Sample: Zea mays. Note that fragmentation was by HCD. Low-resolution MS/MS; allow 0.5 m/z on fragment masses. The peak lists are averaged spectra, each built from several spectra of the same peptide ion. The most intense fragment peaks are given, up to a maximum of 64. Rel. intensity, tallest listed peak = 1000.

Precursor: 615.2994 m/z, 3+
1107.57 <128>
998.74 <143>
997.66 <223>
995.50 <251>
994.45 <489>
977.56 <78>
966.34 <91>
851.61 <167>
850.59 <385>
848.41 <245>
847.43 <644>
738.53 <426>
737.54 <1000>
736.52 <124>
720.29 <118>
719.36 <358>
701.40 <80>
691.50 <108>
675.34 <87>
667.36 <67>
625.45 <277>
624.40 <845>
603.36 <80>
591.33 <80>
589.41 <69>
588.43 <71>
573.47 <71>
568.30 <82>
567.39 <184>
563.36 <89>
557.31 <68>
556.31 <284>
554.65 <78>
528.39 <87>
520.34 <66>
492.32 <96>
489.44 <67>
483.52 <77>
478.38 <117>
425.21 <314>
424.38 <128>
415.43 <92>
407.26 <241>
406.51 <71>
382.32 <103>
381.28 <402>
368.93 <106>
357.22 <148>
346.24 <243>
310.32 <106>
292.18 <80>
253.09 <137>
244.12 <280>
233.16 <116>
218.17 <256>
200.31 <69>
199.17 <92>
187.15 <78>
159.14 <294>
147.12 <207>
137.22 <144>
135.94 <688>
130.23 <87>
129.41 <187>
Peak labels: y1 +K at 147.12, y2 +A at 218.17, y3 +Y at 381.28, y4 +W at 567.39, y5 +G at 624.40, y6 +L at 737.54, y7 +L at 850.59, y8 +F at 997.66, y9 2+ +Q at 563.36, b3 +TAH at 310.32, b4 +D at 425.21, b5 +M at 556.31, b6 +Y at 719.36, b7 +Q at 847.43, b7 2+ at 424.38, b8 +F at 994.45, b9 +L at 1107.57, b3-H2O at 292.18, b4-H2O at 407.26, b7-H2O 2+ at 415.43, immonium W at 159.14, y3 M+1 at 382.32, b5 M+1 at 557.31, y4 M+1 at 568.30, y5 M+1 at 625.45, b6 M+1 at 720.29, y6 M+1 at 738.53, b7 M+1 at 848.41, y7 M+1 at 851.61, b8 M+1 at 995.50, y8 M+1 at 998.74
Sequences that fit:
- TAHDMYQFLLGWYAK	very high
Explained intensity: 68%
Cleavages seen: 12 of 14
Order not fixed by the main ion series: T1-H3